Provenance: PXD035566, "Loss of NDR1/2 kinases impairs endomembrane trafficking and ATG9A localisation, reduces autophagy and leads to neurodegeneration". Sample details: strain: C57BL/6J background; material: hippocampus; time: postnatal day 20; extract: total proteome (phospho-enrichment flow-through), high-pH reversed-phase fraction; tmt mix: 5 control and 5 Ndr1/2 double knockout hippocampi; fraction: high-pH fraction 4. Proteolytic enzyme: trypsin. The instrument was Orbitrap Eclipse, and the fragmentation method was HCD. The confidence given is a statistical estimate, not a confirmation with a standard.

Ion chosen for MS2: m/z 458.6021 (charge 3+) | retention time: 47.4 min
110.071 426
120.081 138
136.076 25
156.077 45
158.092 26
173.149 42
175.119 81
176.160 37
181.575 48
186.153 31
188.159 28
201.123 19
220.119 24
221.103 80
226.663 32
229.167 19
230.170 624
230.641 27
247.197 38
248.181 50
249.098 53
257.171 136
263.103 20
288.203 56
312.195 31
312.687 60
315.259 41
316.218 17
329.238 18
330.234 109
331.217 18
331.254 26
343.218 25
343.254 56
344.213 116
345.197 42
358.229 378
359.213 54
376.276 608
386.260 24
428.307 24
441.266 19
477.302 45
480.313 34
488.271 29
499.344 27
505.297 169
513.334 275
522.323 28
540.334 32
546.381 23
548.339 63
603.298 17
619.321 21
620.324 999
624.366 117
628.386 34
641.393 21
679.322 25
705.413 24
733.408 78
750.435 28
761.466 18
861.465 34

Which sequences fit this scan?
  [+229.1629]-QFDIQHK[+229.1629] | 0.99

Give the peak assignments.
110.071 immonium H; 120.081 immonium F; 230.170 whole tag; 257.171 y(2)²⁺; 263.103 internal-FD; 312.687 y(3)-NH3²⁺; 330.234 a(1); 358.229 b(1); 376.276 y(1); 477.302 a(2); 488.271 b(2)-NH3; 505.297 b(2); 513.334 y(2); 603.298 b(3)-NH3; 620.324 b(3); 624.366 y(3)-NH3; 641.393 y(3); 705.413 a(4); 733.408 b(4); 861.465 b(5)

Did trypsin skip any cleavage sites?
Missed cleavages: none.

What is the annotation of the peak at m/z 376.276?
It is y(1) at m/z 376.276: the last residue (K), charge 1+.

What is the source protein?
Nitric oxide synthase 1 (Nos1, Q9Z0J4), residues 1264 to 1270.